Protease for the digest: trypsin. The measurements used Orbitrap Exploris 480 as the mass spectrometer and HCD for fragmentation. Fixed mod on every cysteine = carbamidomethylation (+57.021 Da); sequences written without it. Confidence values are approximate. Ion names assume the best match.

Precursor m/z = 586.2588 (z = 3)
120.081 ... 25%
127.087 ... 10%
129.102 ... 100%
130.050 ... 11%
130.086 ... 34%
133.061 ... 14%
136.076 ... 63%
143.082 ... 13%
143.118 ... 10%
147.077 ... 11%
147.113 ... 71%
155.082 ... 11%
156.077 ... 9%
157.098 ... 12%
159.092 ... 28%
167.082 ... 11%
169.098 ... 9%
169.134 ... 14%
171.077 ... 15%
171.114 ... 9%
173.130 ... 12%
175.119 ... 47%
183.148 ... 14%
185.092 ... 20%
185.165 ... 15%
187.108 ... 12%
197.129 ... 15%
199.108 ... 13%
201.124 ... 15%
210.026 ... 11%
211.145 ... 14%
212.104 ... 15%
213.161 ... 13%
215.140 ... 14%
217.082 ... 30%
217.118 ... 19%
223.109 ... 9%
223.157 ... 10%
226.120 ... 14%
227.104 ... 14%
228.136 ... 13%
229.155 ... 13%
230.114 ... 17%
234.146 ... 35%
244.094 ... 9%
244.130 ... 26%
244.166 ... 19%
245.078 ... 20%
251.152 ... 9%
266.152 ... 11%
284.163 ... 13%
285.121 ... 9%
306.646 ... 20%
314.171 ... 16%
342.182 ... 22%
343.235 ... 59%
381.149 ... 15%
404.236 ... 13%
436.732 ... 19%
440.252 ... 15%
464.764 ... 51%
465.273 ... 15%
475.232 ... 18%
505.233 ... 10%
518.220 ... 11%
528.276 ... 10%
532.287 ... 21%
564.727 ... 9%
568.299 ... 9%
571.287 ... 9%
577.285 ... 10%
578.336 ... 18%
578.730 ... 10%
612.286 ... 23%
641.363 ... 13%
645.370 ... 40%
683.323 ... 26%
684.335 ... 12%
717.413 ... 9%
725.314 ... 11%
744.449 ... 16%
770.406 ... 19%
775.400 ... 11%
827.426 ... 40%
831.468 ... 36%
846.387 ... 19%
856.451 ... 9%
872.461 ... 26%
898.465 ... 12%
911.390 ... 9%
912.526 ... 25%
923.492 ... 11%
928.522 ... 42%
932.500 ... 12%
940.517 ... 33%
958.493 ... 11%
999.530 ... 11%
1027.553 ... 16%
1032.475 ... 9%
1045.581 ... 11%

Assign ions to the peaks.
- 136.076: imm(Y)
- 175.119: y1
- 159.092: imm(W)
- 683.323: y6
- 612.286: y5
- 306.646: y5(2+)
- 846.387: y7
- 475.232: y4
- 381.149: b3
- 725.314: b6
- 505.233: y12(3+)
- 911.390: b7
- 1032.475: y8
- 564.727: b9-17(2+)
- 244.094: b2

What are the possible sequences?
DQHICAWYAHNGER (99%)